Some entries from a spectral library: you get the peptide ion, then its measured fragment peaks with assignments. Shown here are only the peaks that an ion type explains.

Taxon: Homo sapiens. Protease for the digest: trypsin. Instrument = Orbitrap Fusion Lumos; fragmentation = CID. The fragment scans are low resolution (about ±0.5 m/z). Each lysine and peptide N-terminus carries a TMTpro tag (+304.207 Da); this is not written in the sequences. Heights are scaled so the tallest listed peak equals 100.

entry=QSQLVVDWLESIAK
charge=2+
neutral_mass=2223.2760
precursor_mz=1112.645
M/Z rel_int assignment
451.4 74 y(1)
522.5 50 y(2)
761.5 38 b(4)
860.6 56 b(5)
959.6 55 b(6)
960.8 35 b(6) isotope
1074.7 100 b(7)
1150.7 58 y(7)
1260.8 36 b(8)
1265.7 49 y(8)
1364.8 34 y(9)
1685.9 50 b(12)-NH3
END
Posterior probability: 99%

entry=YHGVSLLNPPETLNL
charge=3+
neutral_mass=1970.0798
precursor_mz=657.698
M/Z rel_int assignment
537.8 16 b(7)++
594.8 100 b(8)++
643.5 18 b(9)++
756.8 32 b(11)++
783.5 41 y(7)
863.9 68 b(13)++
920.8 21 b(14)++
END
Posterior probability: 98%

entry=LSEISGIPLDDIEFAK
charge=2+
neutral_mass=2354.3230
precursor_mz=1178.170
M/Z rel_int assignment
451.4 29 y(1)
747.5 21 b(4)
798.5 17 y(4)
891.6 31 b(6)
892.5 21 b(6) isotope
911.7 17 y(5)
976.7 23 a(7)
1004.7 100 b(7)
1005.7 82 b(7) isotope
1026.6 22 y(6)
1351.7 99 y(9)
END
Posterior probability: 99%

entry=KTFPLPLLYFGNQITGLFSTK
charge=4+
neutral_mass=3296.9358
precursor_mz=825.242
M/Z rel_int assignment
451.4 61 y(1)
552.5 31 y(2)
598.4 18 b(5)++
639.5 52 y(3)
640.6 12 y(3) isotope
703.7 13 b(7)++
786.6 46 y(4)
810.5 11 a(2)
838.5 100 b(2)
841.6 32 b(9)++
956.6 17 y(6)
1057.7 16 y(7)
1064.8 22 b(4)-H2O or b(13)++
1171.9 15 b(15)++
1200.4 20 b(16)++
1257.0 11 b(17)++
END
Posterior probability: 99%

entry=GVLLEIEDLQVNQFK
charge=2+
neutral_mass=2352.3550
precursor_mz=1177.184
M/Z rel_int assignment
451.4 35 y(1)
461.4 23 b(2)
574.5 31 b(3)
598.5 27 y(2)
687.6 34 b(4)
816.6 70 b(5)
817.6 13 b(5) isotope
840.6 60 y(4)
841.6 13 y(4) isotope
890.7 100 y(12)++
929.7 40 b(6)
939.6 86 y(5)
940.6 49 y(5) isotope
1050.7 18 y(6)-NH3
1058.7 38 b(7)
1059.7 15 b(7) isotope
1067.7 36 y(6)
1155.8 18 b(8)-H2O
1286.8 44 b(9)
1287.7 17 b(9) isotope
1295.7 36 y(8)
1296.7 15 y(8) isotope
1406.8 13 y(9)-H2O
1414.9 92 b(10)
1415.9 38 b(10) isotope
1424.8 45 y(9)
1425.8 17 y(9) isotope
1513.9 51 b(11)
1514.8 30 b(11) isotope
1537.9 38 y(10)
1538.9 19 y(10) isotope
1627.9 19 b(12)
1629.0 12 b(12) isotope
1666.9 32 y(11)
1667.9 17 y(11) isotope
1756.0 18 b(13)
1780.0 18 y(12)
1893.0 14 y(13)
1903.0 23 b(14)
1904.0 16 b(14) isotope
END
Posterior probability: 99%